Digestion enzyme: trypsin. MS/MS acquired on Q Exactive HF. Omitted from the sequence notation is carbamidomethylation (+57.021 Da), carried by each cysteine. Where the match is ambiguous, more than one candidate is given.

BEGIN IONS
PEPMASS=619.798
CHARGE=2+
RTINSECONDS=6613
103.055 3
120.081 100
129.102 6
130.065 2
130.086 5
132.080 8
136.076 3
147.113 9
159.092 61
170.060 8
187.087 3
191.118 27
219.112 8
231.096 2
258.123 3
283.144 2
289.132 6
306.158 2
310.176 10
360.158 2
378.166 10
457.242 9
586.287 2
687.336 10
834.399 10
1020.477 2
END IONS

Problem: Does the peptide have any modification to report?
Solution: None to report.

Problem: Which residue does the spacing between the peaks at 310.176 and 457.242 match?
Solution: The two peaks differ by 147.066; this matches phenylalanine (F), residue mass 147.068.

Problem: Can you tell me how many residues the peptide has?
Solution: Number of residues: 9.

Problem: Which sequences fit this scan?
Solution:
#1 FAWFTEFYK	99%

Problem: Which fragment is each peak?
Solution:
  120.081 imm F
  159.092 imm W
  191.118 a2
  687.336 y5
  834.399 y6
  378.166 internal FTE
  310.176 y2
  147.113 y1
  457.242 y3
  219.112 b2
  129.102 y1-18
  130.086 y1-17
  136.076 imm Y
  258.123 internal AW
  231.096 internal TE
  586.287 y4
  1020.477 y7

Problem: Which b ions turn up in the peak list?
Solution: b2.

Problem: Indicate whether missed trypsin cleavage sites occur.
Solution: Count: 0.

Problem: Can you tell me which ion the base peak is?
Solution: m/z 120.081 is due to imm F, that is, the immonium ion of phenylalanine.